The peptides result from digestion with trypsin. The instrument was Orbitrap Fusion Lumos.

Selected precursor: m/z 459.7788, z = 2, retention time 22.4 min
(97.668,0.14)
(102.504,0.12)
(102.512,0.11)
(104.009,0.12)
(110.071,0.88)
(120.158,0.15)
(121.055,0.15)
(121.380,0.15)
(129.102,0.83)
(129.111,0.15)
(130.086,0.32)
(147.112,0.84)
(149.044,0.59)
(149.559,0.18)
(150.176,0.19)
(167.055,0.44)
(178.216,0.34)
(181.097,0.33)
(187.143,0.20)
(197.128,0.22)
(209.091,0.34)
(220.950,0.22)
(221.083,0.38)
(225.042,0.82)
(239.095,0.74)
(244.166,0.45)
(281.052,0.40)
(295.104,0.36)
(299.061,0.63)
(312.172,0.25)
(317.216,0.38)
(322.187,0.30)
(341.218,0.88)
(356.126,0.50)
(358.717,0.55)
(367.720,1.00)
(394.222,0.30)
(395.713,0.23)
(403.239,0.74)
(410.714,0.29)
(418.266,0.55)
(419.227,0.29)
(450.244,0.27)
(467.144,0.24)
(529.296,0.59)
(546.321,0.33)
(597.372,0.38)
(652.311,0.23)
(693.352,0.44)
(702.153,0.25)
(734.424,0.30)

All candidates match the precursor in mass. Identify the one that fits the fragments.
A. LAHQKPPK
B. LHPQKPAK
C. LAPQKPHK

Best fit: A
In terms of matched b and y ions, the counts are 9 for A, 2 for B and 4 for C.

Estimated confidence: 0.99
Explained peaks: 367.720 is y6++, 341.218 is y3, 110.071 is immonium H, 147.112 is y1, 129.102 is y1-H2O, 403.239 is y7++, 244.166 is y2, 597.372 is y5, 130.086 is y1-NH3, 394.222 is int(HQK), 734.424 is y6, 322.187 is b3, 450.244 is b4